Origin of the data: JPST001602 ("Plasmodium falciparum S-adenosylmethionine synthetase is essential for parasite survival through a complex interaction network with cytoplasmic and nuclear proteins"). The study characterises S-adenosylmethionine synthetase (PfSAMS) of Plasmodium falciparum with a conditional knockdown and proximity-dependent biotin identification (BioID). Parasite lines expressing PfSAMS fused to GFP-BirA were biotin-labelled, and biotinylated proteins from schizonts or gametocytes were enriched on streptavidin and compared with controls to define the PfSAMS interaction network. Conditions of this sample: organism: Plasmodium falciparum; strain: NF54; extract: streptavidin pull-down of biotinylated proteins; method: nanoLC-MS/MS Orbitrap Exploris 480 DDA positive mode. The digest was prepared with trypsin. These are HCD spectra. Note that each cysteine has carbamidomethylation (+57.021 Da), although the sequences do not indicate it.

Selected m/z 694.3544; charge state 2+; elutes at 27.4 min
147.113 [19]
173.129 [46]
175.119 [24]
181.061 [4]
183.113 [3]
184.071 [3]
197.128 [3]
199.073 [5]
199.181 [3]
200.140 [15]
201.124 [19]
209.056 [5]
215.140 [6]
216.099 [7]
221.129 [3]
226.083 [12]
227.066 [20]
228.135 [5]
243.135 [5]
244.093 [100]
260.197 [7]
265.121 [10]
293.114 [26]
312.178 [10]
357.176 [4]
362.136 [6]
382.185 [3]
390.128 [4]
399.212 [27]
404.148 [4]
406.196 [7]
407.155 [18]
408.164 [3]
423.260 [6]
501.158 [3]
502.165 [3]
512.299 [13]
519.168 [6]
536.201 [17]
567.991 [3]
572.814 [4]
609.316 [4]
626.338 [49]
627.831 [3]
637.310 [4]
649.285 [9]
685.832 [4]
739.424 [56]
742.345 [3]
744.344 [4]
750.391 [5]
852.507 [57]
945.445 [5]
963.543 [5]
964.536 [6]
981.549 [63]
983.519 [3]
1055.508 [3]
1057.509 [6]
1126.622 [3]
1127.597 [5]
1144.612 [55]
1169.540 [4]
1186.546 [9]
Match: DQYELLNISHR
ID confidence: almost certain
Mods: none
Error: +3.7 ppm
Share of listed intensity explained: 84%
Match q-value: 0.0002
Identified fragments: b2 at 244.09; y8 at 981.55; y7 at 852.51; y6 at 739.42; y9 at 1144.61; y5 at 626.34; internal-IS-CO at 173.13; y3 at 399.21; internal-YE at 293.11; y1 at 175.12; b2-NH3 at 227.07; internal-IS at 201.12; b3 at 407.16; b4 at 536.20; internal-LN-CO at 200.14; y4 at 512.30; b2-H2O at 226.08; internal-YE-CO at 265.12; y2 at 312.18; b5 at 649.29; a2 at 216.10; internal-YEL at 406.20; b4-NH3 at 519.17; y8-NH3 at 964.54; internal-EL-CO at 215.14; internal-LN at 228.14; y9-NH3 at 1127.60; internal-EL at 243.14; y8-H2O at 963.54; b3-NH3 at 390.13; y5-NH3 at 609.32; y9(2+) at 572.81; parent-NH3(2+) at 685.83; y10-H2O(2+) at 627.83; internal-IS-H2O at 183.11; y3-NH3 at 382.19